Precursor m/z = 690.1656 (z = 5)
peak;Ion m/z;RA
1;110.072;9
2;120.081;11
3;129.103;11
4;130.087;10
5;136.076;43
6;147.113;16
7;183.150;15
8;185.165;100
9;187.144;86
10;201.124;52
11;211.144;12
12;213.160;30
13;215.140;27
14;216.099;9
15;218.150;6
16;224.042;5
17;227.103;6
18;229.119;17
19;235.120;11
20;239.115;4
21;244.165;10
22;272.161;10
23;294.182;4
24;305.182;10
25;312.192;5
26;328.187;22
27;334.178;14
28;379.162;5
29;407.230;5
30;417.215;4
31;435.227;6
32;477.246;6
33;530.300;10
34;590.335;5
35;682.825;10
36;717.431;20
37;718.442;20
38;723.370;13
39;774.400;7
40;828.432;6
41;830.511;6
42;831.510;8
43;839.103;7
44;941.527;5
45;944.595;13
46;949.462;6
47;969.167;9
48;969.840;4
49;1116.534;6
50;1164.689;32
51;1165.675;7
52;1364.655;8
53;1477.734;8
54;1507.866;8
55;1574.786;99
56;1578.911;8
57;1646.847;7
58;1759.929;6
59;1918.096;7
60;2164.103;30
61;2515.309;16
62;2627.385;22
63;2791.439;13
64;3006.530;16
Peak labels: {"Imm-H": 110.072, "Imm-F": 120.081, "y1-H2O": 129.103, "y1-NH3": 130.087, "Imm-Y": 136.076, "y1": 147.113, "int. IP-CO": 183.150, "a2": 185.165, "int. LT-CO": 187.144, "y2-NH3": 201.124, "int. IP": 211.144, "b2": 213.160, "int. LT": 215.140, "int. TN": 216.099, "y2": 218.150, "int. DL": 229.119, "int. HP": 235.120, "int. TH": 239.115, "int. PLT-H2O": 294.182, "y3": 305.182, "int. PLT": 312.192, "b3": 328.187, "int. TNY": 379.162, "int. PHEL": 477.246, "y11^2": 682.825, "y21^3": 839.103, "y24^3": 969.167, "y9": 1116.534, "y11": 1364.655, "y12": 1477.734, "y13": 1574.786, "b14": 1646.847, "b15": 1759.929, "y18": 2164.103, "y21": 2515.309, "y23": 2791.439, "y25": 3006.530}
Best candidate: LVDLTNYLLTHPHELIPLTFFSERYESAK
Probability correct: 99%
Alternatives: none
Chemical formula: C161H244N38O46 | Precursor mass error: -0.2 ppm | Explained intensity: 74% | Cleavages seen: 16 of 28 | From protein: Purine biosynthesis transcriptional repressor PurR (purR, P37551) | Protein positions: 9-37 | Organism: Bacillus subtilis | Observed mass: 3445.792 Da | Order taken from the database: L1-V2, Y7-L8, L9-H11, P12-E14, T19-F20, F21-E26

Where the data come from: The sample comes from Bacillus subtilis subsp. subtilis str. 168. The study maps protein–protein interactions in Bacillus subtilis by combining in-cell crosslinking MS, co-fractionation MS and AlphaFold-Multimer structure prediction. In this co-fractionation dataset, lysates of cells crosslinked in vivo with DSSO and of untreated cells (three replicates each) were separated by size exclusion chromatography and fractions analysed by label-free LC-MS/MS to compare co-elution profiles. Sample conditions: strain: 168. Digested with trypsin. Acquisition instrument: Q Exactive.